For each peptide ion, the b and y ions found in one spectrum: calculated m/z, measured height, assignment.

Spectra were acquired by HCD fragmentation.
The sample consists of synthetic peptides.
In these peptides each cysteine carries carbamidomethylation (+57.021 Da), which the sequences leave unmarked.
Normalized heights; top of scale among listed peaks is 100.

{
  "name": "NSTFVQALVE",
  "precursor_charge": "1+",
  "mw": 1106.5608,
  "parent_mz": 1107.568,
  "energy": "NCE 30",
  "mz_values": [202.082, 303.130, 450.198, 549.267, 748.362, 861.446],
  "intensity_values": [50, 35, 56, 55, 100, 23],
  "assignment": ["b2", "b3", "b4", "b5", "b7", "b8"]
}

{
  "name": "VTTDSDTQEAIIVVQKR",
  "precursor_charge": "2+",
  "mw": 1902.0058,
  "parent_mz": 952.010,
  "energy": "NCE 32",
  "mz_values": [175.119, 201.123, 303.214, 417.198, 431.272, 504.230, 530.341, 619.257, 629.409, 642.885, 720.305, 742.493, 743.915, 801.428, 851.952, 855.577, 902.476, 926.615, 977.406, 1048.443, 1055.657, 1161.527, 1183.716, 1284.763, 1399.790, 1486.822, 1601.849, 1702.897],
  "intensity_values": [40, 20, 12, 7, 41, 6, 58, 9, 65, 5, 6, 100, 9, 5, 19, 53, 10, 89, 6, 9, 79, 6, 48, 43, 31, 25, 11, 11],
  "assignment": ["y1", "b2", "y2", "b4", "y3", "b5", "y4", "b6", "y5", "y11^2", "b7", "y6", "y13^2", "y14^2", "y15^2", "y7", "y16^2", "y8", "b9", "b10", "y9", "b11", "y10", "y11", "y12", "y13", "y14", "y15"]
}

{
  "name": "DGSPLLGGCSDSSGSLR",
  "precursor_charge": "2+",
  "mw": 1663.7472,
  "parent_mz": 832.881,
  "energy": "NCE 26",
  "mz_values": [175.119, 260.088, 357.140, 432.257, 470.225, 519.289, 583.309, 598.272, 606.321, 640.330, 703.341, 721.348, 746.857, 808.380, 968.410, 1025.432, 1082.453, 1195.537, 1308.621, 1405.674],
  "intensity_values": [2, 3, 4, 3, 15, 2, 14, 6, 4, 3, 100, 3, 6, 8, 8, 19, 95, 33, 4, 6],
  "assignment": ["y1", "b3", "b4", "y4", "b5", "y5", "b6", "y12^2", "y6", "b7", "y14^2", "y7", "y15^2", "y8", "y9", "y10", "y11", "y12", "y13", "y14"]
}

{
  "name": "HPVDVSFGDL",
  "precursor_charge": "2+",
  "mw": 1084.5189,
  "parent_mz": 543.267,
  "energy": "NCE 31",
  "mz_values": [132.102, 235.119, 247.129, 304.150, 318.161, 334.187, 420.206, 449.214, 451.219, 538.251, 548.283, 635.315, 782.383, 839.405, 954.432],
  "intensity_values": [100, 35, 63, 14, 3, 7, 6, 13, 12, 2, 34, 75, 20, 35, 79],
  "assignment": ["y1", "b2", "y2", "y3", "b6^2", "b3", "b8^2", "b4", "y4", "y5", "b5", "b6", "b7", "b8", "b9"]
}

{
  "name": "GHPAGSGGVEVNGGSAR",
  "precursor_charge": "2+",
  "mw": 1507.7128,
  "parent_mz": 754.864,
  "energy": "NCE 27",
  "mz_values": [195.088, 292.140, 363.178, 420.199, 447.231, 507.231, 561.274, 564.253, 657.823, 660.342, 720.342, 726.353, 789.385, 888.453, 945.475, 948.453, 1002.496, 1089.528, 1146.550, 1217.587, 1314.640],
  "intensity_values": [40, 1, 5, 3, 2, 2, 2, 1, 100, 2, 1, 2, 6, 1, 4, 1, 6, 4, 15, 6, 55],
  "assignment": ["b2", "b3", "b4", "b5", "y5", "b6", "y6", "b7", "y15^2", "y7", "b9", "y16^2", "y8", "y9", "y10", "b11", "y11", "y12", "y13", "y14", "y15"]
}

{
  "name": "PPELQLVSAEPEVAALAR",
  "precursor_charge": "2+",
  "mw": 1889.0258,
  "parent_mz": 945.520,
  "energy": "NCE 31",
  "mz_values": [175.119, 195.113, 246.156, 324.155, 359.240, 430.277, 437.239, 501.314, 565.298, 600.383, 663.375, 678.382, 777.451, 826.478, 864.483, 935.520, 955.521, 1026.558, 1064.562, 1113.590, 1212.658, 1325.742, 1453.801, 1566.885],
  "intensity_values": [33, 19, 8, 81, 8, 10, 62, 13, 76, 21, 2, 59, 48, 87, 11, 6, 29, 32, 17, 100, 52, 30, 10, 3],
  "assignment": ["y1", "b2", "y2", "b3", "y3", "y4", "b4", "y5", "b5", "y6", "y13^2", "b6", "b7", "y8", "b8", "b9", "y9", "y10", "b10", "y11", "y12", "y13", "y14", "y15"]
}

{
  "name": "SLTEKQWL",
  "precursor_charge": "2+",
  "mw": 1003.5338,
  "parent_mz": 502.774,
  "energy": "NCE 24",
  "mz_values": [132.102, 201.123, 302.171, 318.181, 402.716, 437.227, 574.335, 687.367, 703.377, 804.425, 873.446],
  "intensity_values": [20, 54, 8, 12, 19, 8, 16, 21, 20, 100, 22],
  "assignment": ["y1", "b2", "b3", "y2", "y6^2", "b7^2", "y4", "b6", "y5", "y6", "b7"]
}

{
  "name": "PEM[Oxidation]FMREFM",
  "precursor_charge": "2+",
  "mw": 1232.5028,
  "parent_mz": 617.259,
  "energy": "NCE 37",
  "mz_values": [150.058, 227.103, 297.127, 374.138, 404.678, 469.199, 504.211, 582.270, 713.311, 860.379, 1007.415, 1136.457],
  "intensity_values": [33, 91, 11, 31, 20, 11, 9, 29, 45, 100, 29, 31],
  "assignment": ["y1", "b2", "y2", "b3", "b6^2", "b7^2", "y7^2", "y4", "y5", "y6", "y7", "y8"]
}

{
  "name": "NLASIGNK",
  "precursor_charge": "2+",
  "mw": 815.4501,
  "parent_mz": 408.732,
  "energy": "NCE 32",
  "mz_values": [147.113, 228.134, 261.156, 299.171, 318.177, 431.261, 518.293, 589.330, 702.414],
  "intensity_values": [17, 32, 19, 8, 59, 23, 44, 100, 5],
  "assignment": ["y1", "b2", "y2", "b3", "y3", "y4", "y5", "y6", "y7"]
}

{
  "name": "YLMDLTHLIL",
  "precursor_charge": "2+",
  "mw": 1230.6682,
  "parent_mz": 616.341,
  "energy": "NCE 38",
  "mz_values": [132.102, 245.186, 277.155, 408.195, 437.710, 495.329, 523.222, 596.377, 636.306, 709.461, 737.354, 874.413, 955.528, 987.497, 1068.612],
  "intensity_values": [23, 12, 100, 3, 6, 32, 9, 8, 2, 3, 4, 17, 13, 8, 2],
  "assignment": ["y1", "y2", "b2", "b3", "b7^2", "y4", "b4", "y5", "b5", "y6", "b6", "b7", "y8", "b8", "y9"]
}

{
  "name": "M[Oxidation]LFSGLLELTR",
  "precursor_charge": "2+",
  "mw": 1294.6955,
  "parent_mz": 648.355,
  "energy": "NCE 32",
  "mz_values": [175.119, 261.127, 276.167, 389.251, 408.195, 495.227, 518.293, 552.249, 631.377, 665.333, 744.461, 801.483, 888.515, 1035.583, 1148.667],
  "intensity_values": [7, 53, 6, 12, 38, 2, 16, 1, 25, 1, 9, 40, 96, 100, 9],
  "assignment": ["y1", "b2", "y2", "y3", "b3", "b4", "y4", "b5", "y5", "b6", "y6", "y7", "y8", "y9", "y10"]
}

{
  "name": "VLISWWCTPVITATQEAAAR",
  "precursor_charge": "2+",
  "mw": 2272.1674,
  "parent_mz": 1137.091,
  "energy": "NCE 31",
  "mz_values": [175.119, 213.160, 246.156, 317.193, 326.244, 388.230, 413.276, 517.273, 599.355, 645.331, 746.379, 817.416, 918.464, 1031.548, 1130.616, 1227.669, 1328.717, 1488.748, 1674.827, 1860.906, 1947.938],
  "intensity_values": [9, 25, 4, 4, 5, 6, 6, 2, 6, 4, 7, 12, 27, 16, 4, 100, 32, 50, 34, 4, 5],
  "assignment": ["y1", "b2", "y2", "y3", "b3", "y4", "b4", "y5", "b5", "y6", "y7", "y8", "y9", "y10", "y11", "y12", "y13", "y14", "y15", "y16", "y17"]
}